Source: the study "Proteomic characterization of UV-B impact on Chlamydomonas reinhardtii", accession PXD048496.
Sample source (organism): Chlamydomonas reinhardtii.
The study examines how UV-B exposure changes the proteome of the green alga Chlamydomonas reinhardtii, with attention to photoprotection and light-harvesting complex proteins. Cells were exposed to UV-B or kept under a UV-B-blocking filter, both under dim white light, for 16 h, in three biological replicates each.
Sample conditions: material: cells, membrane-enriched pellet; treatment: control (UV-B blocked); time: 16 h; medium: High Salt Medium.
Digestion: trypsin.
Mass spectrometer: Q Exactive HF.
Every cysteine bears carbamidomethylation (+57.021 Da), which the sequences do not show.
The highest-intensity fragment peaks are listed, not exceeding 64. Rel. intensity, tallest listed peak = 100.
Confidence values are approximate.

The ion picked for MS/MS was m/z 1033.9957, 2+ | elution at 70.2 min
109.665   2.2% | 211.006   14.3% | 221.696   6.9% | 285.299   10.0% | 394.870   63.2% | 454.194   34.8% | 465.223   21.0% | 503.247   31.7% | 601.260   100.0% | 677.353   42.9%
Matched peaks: 503.247 (y5), 454.194 (b4), 601.260 (b5 +F)
What it could be:
* [Gln->pyro-Glu]-QIDNFYAVSAASWKPDGSK	60%
Precursor neutral mass: 2065.977 Da